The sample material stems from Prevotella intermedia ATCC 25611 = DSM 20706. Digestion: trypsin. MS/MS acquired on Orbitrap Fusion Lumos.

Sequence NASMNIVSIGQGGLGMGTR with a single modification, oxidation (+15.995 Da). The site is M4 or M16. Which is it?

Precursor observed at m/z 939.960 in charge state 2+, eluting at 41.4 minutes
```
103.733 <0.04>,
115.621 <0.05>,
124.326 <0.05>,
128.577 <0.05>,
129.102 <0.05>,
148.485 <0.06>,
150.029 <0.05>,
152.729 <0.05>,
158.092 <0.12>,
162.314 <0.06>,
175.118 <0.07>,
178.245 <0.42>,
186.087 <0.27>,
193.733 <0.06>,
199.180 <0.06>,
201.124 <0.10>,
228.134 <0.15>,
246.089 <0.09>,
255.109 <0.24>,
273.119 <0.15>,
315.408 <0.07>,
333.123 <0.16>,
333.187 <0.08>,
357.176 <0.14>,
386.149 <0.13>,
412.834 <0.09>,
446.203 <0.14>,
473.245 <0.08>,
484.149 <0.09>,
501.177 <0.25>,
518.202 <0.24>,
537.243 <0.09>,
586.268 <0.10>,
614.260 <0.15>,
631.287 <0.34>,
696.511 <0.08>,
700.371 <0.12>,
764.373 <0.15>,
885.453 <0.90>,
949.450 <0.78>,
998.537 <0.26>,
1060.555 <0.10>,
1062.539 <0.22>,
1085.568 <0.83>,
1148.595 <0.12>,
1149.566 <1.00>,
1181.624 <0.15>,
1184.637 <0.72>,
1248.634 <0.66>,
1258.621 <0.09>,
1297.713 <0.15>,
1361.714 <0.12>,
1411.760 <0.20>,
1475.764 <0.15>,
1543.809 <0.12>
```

The modification resides on M16; written in full, NASMNIVSIGQGGLGM[Oxidation]GTR. The site that agrees with y10 at 949.450, y12 at 1149.566 and y13 at 1248.634 is M16 and not M4.

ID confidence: near certain, 99%
Annotation: 175.12 y1; 333.19 y3; 537.24 y5; 764.37 y8; 949.45 y10; 1062.54 y11; 1149.57 y12; 1248.63 y13; 1361.71 y14; 1475.76 y15; 186.09 b2; 273.12 b3; 518.20 b5; 631.29 b6; 473.25 y5-CH4SO; 700.37 y8-CH4SO; 885.45 y10-CH4SO; 998.54 y11-CH4SO; 1085.57 y12-CH4SO; 1184.64 y13-CH4SO; 1297.71 y14-CH4SO; 1411.76 y15-CH4SO; 255.11 b3-H2O; 386.15 b4-H2O; 501.18 b5-NH3; 614.26 b6-NH3; 158.09 a2; 201.12 internal SI; 228.13 internal NI; 246.09 internal MN; 333.12 internal SMN; 446.20 internal SMNI